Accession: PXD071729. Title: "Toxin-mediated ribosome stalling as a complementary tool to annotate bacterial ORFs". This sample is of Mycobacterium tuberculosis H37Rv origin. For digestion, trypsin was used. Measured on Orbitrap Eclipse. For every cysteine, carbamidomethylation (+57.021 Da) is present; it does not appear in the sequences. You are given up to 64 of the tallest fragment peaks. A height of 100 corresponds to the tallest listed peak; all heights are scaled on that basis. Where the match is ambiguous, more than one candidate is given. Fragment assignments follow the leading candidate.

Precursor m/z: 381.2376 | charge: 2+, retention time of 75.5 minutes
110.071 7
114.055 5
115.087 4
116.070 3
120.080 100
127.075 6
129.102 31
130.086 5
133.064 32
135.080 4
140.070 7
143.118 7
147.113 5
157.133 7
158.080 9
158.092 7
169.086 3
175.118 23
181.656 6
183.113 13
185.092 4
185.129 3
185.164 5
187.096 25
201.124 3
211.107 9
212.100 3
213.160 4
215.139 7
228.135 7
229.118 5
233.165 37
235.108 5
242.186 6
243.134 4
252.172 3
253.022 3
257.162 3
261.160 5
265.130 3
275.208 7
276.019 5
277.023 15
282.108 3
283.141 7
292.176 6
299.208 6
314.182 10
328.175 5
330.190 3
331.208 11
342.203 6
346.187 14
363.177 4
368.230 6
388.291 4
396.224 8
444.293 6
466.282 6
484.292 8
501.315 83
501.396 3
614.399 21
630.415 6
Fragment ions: 120.080 = immonium F; 158.092 = y1-NH3; 175.118 = y1; 228.135 = int GIG; 233.165 = a2; 257.162 = y2-NH3; 261.160 = b2; 314.182 = y3-NH3; 331.208 = y3; 444.293 = y4; 484.292 = y5-NH3; 501.315 = y5; 614.399 = y6
Putative peptide: FLGIGVR [99%]
Calculated monoisotopic mass: 760.4596 Da
Precursor mass error: +1.4 ppm
Intensity explained: 47%
Backbone bonds with an ion: 5 of 6
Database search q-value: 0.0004
Protein: Medium/long-chain-fatty-acid--[acyl-carrier-protein] ligase MbtM (mbtM, P9WQ41)
Location: 104-110
Protein's organism: Mycobacterium tuberculosis
Residues whose order the peaks leave open: G5-V6